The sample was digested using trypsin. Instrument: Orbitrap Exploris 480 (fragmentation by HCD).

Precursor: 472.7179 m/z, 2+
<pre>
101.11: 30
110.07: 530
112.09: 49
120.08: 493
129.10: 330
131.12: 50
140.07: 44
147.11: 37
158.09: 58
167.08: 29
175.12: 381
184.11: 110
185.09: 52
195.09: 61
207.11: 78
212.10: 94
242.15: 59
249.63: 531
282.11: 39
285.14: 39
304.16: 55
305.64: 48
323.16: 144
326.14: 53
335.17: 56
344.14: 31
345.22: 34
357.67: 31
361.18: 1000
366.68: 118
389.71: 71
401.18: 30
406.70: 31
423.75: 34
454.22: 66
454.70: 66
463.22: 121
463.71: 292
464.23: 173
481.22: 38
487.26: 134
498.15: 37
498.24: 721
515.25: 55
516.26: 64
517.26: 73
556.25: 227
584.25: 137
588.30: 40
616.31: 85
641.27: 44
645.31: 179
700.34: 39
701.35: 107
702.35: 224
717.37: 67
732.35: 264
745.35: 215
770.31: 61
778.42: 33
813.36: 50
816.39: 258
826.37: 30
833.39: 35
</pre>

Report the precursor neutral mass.
943.421 Da, found by subtracting 1.00728 from the m/z and multiplying the difference by 2.

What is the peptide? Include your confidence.
(pyro)-QTSFHGER
Match probability: 99%

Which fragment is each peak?
110.07 -> H immonium | 112.09 -> R-NH3 immonium | 120.08 -> F immonium | 158.09 -> y1-NH3 | 175.12 -> y1 | 185.09 -> a2 | 195.09 -> int HG | 249.63 -> y4^2 | 282.11 -> b3-H2O | 285.14 -> int FH | 304.16 -> y2 | 323.16 -> y5^2 | 357.67 -> y6-H2O^2 | 361.18 -> y3 | 366.68 -> y6^2 | 463.71 -> p-H2O^2 | 481.22 -> y4-NH3 | 498.24 -> y4 | 556.25 -> a5 | 584.25 -> b5 | 641.27 -> b6 | 645.31 -> y5 | 732.35 -> y6 | 770.31 -> b7 | 833.39 -> y7